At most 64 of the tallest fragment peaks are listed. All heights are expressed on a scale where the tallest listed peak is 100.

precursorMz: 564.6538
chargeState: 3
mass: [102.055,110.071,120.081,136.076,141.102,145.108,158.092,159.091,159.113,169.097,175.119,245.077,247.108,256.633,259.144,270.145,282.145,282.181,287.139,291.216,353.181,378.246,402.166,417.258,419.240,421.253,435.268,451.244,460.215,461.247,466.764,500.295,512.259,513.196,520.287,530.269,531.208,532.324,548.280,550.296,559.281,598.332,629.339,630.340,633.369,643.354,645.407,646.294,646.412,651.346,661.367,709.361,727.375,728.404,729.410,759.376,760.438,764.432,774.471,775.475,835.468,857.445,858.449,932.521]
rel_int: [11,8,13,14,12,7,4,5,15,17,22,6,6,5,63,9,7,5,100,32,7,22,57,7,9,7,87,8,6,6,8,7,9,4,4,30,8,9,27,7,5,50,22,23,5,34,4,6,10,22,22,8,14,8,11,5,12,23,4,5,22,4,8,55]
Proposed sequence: [iTRAQ4plex]-TQSSLVPALTEFVR [almost certain]
Formula: C73[13C]3H126N19[15N]O23; Share of listed intensity explained: 32%; Backbone bonds with an ion: 10 of 13; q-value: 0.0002; Protein: Protein CutA (Cuta, Q9CQ89); Protein positions: 123-136; Neutral mass: 1690.940 Da; Order taken from the database: T1-S3, F12-V13
Peak identities: 175.119 [y1 +R]; 421.253 [y3 +FV]; 550.296 [y4 +E]; 651.346 [y5 +T]; 764.432 [y6 +L]; 835.468 [y7 +A]; 932.521 [y8 +P]; 466.764 [y8++]; 461.247 [b3 +[iTRAQ4plex]-TQS]; 548.280 [b4 +S]; 661.367 [b5 +L]; 760.438 [b6 +V]; 158.092 [y1-NH3]; 530.269 [b4-H2O]; 643.354 [b5-H2O]; 520.287 [a4]; 633.369 [a5]; 282.181 [PAL internal]; 102.055 [Imm-E]; 120.081 [Imm-F]; 145.108 [cleaved tag]

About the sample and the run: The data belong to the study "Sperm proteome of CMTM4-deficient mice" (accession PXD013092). The biological material was derived from Mus musculus. Proteins were subjected to digestion with trypsin. Tandem mass spectra were obtained on Q Exactive.